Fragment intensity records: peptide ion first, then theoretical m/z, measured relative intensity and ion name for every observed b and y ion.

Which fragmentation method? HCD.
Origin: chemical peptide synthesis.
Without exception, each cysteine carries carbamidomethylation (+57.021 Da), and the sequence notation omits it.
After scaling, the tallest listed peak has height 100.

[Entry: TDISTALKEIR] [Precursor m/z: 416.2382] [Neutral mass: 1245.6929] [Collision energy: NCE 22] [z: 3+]
Ion m/z | int | annotation
:-: | :-: | :-:
217.082 | 22 | b2
288.203 | 7 | y2
365.235 | 2 | y6(2+)
415.758 | 8 | y7(2+)
417.246 | 3 | y3
459.274 | 44 | y8(2+)
515.816 | 100 | y9(2+)
545.341 | 4 | y4
573.330 | 56 | y10(2+)
658.425 | 3 | y5
729.462 | 2 | y6
830.509 | 2 | y7
917.541 | 2 | y8

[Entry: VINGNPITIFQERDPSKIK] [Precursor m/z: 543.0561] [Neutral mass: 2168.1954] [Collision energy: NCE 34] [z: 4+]
Ion m/z | int | annotation
:-: | :-: | :-:
147.113 | 39 | y1
159.113 | 2 | y4(3+)
213.160 | 17 | b2
260.197 | 21 | y2
286.692 | 2 | y5(2+)
327.203 | 6 | b3
384.224 | 4 | b4
388.292 | 3 | y3
454.258 | 3 | y11(3+)
486.777 | 2 | y8(2+)
498.267 | 50 | b5
550.807 | 5 | y9(2+)
557.986 | 3 | y14(3+)
572.377 | 43 | y5
595.320 | 17 | b6
624.341 | 30 | y10(2+)
680.883 | 19 | y11(2+)
687.404 | 4 | y6
708.404 | 3 | b7
731.407 | 100 | y12(2+)
787.949 | 4 | y13(2+)
836.475 | 19 | y14(2+)
972.547 | 3 | y8
1100.606 | 6 | y9
1247.674 | 3 | y10

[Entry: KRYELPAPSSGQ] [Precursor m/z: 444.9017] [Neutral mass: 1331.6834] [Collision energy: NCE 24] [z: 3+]
Ion m/z | int | annotation
:-: | :-: | :-:
147.076 | 63 | y1
204.098 | 28 | y2
291.130 | 6 | y3
345.700 | 7 | b5(2+)
394.227 | 8 | b6(2+)
429.745 | 56 | b7(2+)
475.215 | 12 | y5
478.272 | 16 | b8(2+)
521.788 | 42 | b9(2+)
565.304 | 51 | b10(2+)
577.309 | 3 | b4
593.814 | 100 | b11(2+)
643.305 | 3 | y7
690.393 | 11 | b5
787.446 | 2 | b6
858.483 | 27 | b7